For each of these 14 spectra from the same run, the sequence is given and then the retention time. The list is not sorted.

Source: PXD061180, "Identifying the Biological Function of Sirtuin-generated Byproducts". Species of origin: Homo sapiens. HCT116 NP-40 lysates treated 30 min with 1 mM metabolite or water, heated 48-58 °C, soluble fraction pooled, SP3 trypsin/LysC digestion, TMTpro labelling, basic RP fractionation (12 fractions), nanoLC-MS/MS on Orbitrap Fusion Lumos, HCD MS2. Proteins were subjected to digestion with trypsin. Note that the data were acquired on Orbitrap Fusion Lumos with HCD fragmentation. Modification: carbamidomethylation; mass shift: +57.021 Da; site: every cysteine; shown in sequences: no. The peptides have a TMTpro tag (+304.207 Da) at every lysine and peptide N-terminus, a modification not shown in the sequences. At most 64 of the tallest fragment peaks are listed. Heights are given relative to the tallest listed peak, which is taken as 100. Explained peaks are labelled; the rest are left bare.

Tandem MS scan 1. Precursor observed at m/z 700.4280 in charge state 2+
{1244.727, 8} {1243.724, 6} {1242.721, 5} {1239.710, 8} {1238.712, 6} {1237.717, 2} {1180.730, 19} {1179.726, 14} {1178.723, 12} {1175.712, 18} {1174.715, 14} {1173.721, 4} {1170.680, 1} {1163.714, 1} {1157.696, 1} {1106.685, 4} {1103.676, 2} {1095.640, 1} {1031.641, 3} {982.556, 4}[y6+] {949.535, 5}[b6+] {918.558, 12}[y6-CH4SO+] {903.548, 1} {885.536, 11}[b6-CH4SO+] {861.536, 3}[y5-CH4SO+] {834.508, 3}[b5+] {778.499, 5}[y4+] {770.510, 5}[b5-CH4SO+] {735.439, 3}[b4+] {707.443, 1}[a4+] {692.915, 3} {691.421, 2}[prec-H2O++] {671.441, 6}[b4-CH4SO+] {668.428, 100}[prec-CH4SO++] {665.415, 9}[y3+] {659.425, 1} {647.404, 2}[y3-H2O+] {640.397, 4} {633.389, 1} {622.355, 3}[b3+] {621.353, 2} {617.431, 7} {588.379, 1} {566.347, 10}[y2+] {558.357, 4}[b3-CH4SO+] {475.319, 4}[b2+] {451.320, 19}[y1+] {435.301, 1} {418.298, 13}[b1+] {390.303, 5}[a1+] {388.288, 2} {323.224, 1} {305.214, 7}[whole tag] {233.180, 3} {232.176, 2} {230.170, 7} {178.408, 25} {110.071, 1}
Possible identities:
* LGM(ox)IVDK	0.99
Retention time: 36.8 min

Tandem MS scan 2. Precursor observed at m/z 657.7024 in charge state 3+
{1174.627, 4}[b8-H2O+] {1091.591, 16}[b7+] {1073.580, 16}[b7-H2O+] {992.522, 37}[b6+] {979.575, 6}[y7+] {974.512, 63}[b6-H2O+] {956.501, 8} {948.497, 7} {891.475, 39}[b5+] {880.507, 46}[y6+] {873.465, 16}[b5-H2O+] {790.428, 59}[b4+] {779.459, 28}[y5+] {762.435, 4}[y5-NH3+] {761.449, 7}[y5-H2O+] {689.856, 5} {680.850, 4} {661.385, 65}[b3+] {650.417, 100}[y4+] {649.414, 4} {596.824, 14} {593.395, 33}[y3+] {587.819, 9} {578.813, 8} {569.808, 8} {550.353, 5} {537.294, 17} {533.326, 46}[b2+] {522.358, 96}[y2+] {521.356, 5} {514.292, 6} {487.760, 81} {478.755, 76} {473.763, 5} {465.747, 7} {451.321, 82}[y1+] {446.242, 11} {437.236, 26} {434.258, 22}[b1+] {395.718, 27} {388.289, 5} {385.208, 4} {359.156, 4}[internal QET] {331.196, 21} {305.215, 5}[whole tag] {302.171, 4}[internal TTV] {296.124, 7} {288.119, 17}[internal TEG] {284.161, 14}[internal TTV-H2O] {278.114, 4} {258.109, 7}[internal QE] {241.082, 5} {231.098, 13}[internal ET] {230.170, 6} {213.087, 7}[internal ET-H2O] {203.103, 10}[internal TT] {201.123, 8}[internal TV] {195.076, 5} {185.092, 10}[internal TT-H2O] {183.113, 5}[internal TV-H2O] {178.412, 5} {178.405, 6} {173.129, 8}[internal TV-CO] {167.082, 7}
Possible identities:
* EVQETTVTEGAAK	0.99
Retention time: 16.2 min

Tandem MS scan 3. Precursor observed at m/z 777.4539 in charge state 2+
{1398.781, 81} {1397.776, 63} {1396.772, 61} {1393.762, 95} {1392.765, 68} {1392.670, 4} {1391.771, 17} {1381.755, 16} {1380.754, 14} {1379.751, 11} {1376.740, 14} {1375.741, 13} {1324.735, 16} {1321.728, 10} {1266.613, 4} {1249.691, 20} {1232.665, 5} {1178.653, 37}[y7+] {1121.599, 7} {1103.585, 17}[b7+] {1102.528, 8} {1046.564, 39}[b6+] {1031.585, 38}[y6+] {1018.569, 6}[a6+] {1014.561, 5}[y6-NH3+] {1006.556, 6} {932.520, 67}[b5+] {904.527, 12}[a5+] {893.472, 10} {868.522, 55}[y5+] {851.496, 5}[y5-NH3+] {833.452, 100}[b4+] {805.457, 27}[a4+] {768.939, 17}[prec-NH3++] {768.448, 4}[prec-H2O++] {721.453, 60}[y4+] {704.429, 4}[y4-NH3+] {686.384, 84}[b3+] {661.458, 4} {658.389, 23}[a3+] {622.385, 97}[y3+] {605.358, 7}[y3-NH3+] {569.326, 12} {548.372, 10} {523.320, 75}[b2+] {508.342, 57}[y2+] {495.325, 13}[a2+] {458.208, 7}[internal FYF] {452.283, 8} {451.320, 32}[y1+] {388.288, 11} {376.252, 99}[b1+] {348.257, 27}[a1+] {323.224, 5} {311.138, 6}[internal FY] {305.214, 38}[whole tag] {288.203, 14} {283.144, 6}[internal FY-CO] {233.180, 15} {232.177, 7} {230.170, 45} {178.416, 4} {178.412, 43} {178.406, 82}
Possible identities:
* AFYFVNGK	0.99
Retention time: 52.0 min

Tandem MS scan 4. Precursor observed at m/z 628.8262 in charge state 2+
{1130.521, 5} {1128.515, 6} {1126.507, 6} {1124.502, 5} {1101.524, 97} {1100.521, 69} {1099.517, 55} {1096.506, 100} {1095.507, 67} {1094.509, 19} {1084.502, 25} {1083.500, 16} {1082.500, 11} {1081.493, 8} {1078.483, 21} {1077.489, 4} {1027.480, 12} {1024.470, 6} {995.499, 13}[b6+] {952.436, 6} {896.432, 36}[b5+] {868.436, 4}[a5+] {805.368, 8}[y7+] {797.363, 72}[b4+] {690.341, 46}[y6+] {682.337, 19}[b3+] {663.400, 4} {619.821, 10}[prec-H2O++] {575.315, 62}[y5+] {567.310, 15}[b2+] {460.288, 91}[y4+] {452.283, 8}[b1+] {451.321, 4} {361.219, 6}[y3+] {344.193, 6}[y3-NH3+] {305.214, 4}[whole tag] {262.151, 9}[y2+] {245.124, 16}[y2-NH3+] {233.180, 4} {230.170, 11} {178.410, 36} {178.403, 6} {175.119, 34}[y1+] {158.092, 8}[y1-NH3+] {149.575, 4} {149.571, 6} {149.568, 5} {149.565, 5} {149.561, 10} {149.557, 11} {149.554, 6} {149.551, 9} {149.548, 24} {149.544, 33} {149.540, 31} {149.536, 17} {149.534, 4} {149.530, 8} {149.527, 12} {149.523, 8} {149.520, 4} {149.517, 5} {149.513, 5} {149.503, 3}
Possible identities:
* FDDDVVSR	0.99
Retention time: 18.5 min

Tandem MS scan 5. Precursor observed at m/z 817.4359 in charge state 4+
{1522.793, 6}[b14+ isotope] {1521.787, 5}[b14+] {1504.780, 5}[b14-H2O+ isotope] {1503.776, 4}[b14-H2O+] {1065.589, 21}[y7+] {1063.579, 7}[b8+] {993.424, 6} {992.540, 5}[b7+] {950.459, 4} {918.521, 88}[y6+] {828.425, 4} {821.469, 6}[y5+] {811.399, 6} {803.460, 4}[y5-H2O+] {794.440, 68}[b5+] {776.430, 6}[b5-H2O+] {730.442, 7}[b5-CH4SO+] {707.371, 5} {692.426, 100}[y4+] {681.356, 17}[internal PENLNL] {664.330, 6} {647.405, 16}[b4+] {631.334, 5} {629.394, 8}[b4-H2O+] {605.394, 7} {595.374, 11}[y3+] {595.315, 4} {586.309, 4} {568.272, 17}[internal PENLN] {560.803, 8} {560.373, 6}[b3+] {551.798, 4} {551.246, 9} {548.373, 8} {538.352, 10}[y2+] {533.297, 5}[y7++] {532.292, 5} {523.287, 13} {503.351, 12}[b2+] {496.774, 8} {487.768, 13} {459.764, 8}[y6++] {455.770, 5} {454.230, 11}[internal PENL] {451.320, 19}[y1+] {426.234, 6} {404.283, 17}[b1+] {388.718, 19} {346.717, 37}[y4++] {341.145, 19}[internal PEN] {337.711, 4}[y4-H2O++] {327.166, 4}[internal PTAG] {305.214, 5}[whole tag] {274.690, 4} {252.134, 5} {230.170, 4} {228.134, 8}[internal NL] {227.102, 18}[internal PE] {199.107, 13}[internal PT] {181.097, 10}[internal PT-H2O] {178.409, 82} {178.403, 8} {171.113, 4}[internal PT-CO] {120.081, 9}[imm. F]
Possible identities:
* VVGSM(ox)PTAGSAGSVPENLNLFPEPGSK	0.99
Retention time: 78.9 min

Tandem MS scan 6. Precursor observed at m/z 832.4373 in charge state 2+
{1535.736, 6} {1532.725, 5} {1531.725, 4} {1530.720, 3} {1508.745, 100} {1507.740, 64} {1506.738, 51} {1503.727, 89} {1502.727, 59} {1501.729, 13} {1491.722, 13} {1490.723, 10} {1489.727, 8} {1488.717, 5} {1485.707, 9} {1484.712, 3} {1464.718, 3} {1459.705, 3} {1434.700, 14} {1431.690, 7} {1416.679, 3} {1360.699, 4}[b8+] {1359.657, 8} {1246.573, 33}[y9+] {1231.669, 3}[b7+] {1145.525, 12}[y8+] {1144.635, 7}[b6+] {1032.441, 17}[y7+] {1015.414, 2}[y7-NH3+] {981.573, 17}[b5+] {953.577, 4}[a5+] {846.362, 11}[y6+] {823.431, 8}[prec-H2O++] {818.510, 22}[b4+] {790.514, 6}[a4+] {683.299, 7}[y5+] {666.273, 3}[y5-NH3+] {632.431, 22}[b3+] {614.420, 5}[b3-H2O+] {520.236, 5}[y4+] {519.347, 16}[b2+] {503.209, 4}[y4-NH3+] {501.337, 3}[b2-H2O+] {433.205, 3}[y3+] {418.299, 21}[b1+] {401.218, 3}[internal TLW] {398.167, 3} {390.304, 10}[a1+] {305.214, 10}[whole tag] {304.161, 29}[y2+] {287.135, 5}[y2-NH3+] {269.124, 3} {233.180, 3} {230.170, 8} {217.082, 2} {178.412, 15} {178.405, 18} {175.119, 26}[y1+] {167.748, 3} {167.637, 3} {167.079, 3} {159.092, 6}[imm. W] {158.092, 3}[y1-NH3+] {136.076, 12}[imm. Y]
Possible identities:
* LTLWYYSEER	0.99
Retention time: 65.9 min

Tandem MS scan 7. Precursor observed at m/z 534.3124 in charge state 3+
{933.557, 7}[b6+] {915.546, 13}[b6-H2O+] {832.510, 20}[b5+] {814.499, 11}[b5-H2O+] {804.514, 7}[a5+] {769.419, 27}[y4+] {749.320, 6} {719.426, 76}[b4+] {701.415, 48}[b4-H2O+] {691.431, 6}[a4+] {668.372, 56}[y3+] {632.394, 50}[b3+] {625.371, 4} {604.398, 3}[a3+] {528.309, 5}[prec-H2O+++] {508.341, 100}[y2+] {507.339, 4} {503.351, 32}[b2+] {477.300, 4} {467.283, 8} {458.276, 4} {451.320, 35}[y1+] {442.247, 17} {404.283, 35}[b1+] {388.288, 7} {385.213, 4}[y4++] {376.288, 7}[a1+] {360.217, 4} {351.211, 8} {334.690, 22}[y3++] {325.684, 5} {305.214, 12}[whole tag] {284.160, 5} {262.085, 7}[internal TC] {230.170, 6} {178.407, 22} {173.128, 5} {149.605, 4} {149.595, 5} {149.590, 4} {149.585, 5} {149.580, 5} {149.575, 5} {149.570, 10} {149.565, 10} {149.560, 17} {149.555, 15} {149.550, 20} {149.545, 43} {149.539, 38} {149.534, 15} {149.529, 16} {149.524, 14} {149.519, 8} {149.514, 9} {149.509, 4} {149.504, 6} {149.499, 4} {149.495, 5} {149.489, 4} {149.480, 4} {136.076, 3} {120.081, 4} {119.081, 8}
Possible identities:
* VVESLTCGK	0.99
Retention time: 34.7 min

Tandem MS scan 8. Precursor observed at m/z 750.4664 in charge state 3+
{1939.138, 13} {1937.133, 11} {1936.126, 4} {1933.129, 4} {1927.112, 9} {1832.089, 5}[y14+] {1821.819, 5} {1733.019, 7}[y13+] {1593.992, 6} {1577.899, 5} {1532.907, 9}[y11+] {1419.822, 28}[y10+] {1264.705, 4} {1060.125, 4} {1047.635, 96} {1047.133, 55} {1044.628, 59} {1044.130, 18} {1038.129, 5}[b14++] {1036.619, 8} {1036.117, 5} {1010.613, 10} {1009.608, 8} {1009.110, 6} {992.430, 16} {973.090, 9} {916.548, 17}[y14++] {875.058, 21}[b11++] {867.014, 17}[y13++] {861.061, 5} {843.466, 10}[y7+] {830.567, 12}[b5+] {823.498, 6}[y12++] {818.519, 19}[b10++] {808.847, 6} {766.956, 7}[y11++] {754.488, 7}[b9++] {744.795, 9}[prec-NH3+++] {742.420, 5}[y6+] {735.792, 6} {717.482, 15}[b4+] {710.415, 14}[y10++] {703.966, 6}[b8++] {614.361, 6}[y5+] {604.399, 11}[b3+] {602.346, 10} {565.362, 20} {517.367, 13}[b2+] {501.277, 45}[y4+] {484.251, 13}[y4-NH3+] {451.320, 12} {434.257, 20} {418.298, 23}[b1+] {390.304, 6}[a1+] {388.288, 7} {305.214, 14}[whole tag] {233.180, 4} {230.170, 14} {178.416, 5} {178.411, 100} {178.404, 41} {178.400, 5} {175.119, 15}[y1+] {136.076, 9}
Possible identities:
* LVSLIGSKTQIPTQR	0.99
Retention time: 69.9 min

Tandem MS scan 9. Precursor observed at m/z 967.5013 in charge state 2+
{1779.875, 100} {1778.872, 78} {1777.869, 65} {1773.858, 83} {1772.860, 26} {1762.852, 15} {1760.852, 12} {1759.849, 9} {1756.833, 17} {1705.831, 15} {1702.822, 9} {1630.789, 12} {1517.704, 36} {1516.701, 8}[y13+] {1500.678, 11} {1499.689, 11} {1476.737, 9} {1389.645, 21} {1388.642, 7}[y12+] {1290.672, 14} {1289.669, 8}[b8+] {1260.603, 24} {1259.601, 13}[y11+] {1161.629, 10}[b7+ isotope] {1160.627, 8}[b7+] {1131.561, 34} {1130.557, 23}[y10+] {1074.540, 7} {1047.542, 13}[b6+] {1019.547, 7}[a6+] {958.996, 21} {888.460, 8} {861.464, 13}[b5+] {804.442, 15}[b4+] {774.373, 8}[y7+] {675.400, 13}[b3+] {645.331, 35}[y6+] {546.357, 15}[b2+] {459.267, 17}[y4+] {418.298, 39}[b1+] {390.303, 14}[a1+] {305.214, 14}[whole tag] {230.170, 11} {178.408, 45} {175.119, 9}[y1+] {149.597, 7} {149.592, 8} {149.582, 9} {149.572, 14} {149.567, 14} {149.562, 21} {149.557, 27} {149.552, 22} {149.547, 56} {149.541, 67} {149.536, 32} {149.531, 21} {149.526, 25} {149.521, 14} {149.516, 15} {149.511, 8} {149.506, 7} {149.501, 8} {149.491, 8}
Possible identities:
* LQEEGWLEGELNGR	0.99
Retention time: 59.4 min

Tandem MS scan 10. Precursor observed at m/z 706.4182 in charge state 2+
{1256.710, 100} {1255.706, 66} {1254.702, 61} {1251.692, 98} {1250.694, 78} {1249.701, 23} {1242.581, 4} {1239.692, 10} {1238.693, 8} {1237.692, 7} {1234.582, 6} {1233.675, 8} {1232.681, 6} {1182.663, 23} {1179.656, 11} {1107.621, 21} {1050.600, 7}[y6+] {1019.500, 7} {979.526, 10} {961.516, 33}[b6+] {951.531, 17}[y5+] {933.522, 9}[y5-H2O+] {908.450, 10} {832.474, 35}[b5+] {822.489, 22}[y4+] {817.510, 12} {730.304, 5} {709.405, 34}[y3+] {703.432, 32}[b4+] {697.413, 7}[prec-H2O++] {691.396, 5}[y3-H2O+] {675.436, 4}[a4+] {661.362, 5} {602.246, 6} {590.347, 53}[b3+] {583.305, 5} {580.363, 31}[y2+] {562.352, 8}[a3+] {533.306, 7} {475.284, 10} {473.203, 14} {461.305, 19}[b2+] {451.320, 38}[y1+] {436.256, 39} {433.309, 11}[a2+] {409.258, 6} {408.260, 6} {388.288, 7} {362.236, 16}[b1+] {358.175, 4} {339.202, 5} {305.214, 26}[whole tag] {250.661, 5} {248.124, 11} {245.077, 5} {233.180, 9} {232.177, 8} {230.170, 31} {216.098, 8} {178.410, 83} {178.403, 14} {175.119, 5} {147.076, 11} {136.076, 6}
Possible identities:
* GVEIEEK	0.85
* GVELEEK	0.15
These differ only by I and L, which have the same mass.
Retention time: 19.2 min

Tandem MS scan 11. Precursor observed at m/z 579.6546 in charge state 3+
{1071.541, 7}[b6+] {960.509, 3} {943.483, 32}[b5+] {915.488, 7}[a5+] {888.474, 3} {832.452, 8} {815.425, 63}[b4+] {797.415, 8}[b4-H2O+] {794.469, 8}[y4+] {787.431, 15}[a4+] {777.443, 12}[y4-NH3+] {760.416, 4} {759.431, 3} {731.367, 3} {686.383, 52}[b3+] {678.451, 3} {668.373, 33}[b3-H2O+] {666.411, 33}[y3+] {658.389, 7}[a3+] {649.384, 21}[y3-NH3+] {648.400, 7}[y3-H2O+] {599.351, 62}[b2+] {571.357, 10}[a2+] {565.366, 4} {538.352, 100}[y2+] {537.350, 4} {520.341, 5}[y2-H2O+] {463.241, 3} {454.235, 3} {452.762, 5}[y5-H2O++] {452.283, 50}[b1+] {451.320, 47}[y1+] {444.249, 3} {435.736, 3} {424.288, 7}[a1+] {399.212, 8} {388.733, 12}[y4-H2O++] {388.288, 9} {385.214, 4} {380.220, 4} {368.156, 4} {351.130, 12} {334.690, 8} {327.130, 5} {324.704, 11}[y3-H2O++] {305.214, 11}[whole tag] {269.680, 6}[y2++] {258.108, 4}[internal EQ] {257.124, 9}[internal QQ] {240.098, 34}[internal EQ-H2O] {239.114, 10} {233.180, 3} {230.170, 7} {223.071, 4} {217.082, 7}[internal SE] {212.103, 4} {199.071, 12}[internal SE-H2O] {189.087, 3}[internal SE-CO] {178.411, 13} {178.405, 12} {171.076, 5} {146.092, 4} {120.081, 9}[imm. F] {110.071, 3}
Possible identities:
* FFSEQQQSK	0.99
Retention time: 26.8 min

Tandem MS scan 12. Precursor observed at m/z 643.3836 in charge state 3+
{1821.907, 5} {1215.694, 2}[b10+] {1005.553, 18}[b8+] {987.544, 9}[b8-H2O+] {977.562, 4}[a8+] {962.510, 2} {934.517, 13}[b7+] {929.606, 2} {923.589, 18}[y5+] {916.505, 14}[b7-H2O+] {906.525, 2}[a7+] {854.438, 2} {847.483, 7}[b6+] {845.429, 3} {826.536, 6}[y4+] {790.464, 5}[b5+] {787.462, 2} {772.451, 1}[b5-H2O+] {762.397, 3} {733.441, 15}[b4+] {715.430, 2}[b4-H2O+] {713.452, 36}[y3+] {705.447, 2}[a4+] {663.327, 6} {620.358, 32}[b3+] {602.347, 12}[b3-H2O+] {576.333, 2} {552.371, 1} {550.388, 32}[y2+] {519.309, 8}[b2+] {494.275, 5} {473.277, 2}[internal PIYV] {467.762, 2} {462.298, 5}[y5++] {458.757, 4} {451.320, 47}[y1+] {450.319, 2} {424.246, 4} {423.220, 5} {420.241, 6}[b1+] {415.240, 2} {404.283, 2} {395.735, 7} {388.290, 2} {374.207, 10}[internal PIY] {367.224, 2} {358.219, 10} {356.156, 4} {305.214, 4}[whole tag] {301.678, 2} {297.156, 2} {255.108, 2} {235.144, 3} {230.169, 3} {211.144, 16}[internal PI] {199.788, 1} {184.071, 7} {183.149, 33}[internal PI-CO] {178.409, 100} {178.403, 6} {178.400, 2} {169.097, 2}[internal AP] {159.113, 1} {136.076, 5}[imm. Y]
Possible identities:
* DVTIGGSAPIYVK	0.99
Retention time: 55.1 min

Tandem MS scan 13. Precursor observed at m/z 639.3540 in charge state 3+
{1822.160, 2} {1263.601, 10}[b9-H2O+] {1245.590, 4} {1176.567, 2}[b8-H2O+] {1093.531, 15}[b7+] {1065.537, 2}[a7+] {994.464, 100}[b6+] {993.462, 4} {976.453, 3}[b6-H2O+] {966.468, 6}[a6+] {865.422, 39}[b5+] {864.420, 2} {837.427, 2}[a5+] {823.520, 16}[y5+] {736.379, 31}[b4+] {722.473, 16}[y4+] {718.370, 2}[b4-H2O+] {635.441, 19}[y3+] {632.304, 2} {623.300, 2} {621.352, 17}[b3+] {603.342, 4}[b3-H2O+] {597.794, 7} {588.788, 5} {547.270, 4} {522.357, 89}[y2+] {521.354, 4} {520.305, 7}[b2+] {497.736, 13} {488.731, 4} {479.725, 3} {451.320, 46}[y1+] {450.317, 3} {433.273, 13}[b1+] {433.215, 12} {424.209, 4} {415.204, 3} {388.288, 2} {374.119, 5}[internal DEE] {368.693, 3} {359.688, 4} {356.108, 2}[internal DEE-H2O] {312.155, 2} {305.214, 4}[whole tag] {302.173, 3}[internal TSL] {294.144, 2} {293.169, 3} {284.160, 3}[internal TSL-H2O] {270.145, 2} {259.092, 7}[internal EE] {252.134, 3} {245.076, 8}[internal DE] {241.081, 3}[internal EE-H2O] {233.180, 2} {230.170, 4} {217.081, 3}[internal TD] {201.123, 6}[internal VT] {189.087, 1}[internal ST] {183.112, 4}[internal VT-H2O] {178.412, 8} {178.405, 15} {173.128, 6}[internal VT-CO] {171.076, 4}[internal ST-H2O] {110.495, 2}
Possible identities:
* QSTDEEVTSLAK	0.99
Retention time: 23.8 min

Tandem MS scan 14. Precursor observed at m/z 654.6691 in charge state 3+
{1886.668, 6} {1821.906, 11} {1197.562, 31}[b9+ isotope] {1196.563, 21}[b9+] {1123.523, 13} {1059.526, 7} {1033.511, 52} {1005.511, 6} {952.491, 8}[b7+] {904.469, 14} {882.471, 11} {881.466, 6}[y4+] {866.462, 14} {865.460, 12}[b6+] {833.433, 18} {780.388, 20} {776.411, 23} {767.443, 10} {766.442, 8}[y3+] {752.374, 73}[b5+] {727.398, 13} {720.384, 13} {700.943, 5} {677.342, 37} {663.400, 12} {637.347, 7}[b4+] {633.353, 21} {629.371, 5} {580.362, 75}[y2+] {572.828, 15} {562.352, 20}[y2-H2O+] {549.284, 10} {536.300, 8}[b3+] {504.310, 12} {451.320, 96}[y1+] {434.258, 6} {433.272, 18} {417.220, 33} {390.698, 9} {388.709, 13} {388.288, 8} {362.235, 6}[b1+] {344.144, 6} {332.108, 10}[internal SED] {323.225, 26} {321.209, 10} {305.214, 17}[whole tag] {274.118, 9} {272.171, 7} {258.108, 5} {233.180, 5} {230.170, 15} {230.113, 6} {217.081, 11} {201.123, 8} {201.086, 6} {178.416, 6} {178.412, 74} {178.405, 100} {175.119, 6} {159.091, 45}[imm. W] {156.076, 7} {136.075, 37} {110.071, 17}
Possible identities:
* GSSTDISEDWEK	0.99
Retention time: 26.6 min